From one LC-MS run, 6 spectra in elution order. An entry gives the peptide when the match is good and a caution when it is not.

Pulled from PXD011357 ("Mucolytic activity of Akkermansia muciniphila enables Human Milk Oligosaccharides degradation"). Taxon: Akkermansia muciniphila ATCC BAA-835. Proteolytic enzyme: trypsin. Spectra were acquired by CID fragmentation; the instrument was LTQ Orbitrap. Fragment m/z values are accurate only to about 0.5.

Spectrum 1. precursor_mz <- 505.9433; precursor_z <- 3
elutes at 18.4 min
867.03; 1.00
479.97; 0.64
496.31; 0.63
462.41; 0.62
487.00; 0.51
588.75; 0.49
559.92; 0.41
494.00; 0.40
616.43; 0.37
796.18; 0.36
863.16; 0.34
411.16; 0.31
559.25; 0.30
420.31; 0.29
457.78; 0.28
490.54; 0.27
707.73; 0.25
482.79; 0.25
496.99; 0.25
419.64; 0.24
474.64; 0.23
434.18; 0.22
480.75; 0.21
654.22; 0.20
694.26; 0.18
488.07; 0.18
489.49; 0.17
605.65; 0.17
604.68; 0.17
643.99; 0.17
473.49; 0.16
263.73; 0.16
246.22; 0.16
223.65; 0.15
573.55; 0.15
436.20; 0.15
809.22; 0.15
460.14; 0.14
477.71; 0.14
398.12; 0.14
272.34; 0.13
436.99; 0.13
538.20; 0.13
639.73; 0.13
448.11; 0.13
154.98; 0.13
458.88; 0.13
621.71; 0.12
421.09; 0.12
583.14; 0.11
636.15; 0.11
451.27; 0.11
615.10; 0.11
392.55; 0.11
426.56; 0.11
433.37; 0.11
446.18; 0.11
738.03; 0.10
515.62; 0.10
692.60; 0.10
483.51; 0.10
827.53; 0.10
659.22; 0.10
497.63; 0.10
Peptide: unknown

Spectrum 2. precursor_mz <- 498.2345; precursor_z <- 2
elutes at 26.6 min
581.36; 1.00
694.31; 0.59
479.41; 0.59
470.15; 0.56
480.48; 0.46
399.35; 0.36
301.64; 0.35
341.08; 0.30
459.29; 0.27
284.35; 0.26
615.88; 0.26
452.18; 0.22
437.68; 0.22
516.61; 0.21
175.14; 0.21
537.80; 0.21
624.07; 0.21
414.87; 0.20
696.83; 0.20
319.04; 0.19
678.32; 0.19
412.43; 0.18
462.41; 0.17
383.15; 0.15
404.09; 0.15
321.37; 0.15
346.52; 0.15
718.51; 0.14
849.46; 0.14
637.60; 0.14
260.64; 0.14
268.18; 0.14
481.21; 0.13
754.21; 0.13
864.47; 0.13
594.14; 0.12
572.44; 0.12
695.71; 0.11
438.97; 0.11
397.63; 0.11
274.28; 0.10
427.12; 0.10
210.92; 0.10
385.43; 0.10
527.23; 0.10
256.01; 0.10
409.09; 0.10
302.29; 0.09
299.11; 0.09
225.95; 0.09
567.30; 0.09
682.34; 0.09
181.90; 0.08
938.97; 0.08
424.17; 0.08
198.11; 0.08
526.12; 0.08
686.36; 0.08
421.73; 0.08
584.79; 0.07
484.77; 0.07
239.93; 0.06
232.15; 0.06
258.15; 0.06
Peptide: unidentified

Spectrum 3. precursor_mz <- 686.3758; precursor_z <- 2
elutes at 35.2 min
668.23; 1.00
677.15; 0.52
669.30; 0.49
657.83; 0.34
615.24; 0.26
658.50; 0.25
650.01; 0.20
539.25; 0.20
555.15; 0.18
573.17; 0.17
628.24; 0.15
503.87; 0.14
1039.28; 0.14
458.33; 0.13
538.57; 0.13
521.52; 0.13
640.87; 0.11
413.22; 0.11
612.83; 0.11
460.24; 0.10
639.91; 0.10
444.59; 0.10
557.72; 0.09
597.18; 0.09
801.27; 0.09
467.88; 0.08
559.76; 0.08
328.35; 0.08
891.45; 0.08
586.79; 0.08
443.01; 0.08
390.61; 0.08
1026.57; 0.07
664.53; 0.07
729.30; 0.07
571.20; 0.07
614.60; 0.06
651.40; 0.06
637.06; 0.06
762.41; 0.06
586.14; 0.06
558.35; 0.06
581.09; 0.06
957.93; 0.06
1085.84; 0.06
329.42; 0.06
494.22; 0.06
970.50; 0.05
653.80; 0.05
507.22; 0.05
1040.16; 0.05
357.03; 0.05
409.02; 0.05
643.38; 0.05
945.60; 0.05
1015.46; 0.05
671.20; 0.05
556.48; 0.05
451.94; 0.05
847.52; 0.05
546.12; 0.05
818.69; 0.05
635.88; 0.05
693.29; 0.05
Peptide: no peptide assigned

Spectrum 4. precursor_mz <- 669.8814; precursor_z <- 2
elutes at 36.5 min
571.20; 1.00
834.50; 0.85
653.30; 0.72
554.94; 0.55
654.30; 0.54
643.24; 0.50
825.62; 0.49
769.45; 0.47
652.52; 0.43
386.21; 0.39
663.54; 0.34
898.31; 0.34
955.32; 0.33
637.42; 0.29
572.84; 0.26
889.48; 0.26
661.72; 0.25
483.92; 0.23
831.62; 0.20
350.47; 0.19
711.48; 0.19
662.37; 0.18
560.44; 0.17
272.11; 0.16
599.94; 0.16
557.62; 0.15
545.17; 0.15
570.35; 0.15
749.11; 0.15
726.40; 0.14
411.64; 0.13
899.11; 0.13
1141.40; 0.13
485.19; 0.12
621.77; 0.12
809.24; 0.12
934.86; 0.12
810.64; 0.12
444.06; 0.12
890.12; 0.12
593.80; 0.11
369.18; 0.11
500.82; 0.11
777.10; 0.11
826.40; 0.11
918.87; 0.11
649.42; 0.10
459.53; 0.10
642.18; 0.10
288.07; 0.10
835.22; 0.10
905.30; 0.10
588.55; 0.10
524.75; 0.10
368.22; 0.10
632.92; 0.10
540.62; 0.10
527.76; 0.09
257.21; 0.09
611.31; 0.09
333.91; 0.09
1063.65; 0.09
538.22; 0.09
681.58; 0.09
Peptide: no confident match

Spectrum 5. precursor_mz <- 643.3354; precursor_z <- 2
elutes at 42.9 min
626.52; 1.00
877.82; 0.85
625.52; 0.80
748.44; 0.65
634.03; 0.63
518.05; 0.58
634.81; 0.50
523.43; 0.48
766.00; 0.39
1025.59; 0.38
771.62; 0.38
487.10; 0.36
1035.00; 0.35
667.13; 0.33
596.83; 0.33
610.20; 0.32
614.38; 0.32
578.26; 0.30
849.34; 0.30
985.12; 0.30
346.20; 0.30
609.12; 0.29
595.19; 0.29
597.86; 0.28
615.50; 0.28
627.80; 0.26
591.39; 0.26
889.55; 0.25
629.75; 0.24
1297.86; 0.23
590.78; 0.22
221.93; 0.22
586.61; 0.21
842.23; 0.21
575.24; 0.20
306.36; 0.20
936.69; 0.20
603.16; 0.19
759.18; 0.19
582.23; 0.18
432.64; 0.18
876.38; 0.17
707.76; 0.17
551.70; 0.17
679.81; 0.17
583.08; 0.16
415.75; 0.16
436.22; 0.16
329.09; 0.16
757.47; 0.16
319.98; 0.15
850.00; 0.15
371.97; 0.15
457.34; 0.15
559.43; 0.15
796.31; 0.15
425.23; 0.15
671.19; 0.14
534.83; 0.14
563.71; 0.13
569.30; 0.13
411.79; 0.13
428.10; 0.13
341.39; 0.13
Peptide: SYWTAVGLFNK
Probability correct: 45%
Could also be: -
Peak assignments: 425.23 y(8)^2; 518.05 y(9)^2; 578.26 y(5); 609.12 b(5); 634.03 precursor-H2O^2; 748.44 y(7); 849.34 y(8); 1025.59 b(9)

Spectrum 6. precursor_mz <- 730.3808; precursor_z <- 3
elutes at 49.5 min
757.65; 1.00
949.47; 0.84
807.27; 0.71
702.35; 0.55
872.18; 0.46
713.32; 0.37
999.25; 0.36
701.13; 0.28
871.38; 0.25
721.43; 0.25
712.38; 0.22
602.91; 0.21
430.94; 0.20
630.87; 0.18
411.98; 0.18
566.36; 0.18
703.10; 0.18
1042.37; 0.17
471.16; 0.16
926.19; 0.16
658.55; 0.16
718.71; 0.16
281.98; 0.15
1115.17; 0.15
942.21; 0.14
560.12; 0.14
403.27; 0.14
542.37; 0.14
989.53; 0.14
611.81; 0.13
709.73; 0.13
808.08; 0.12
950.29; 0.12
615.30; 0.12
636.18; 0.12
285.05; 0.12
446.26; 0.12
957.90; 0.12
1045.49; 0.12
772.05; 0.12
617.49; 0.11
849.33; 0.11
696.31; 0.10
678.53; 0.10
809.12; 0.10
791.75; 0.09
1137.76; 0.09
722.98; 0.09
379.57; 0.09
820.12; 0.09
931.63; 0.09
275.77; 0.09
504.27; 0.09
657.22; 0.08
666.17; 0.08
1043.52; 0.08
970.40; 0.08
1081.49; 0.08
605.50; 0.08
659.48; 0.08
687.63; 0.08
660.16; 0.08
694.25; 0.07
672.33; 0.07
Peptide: no peptide assigned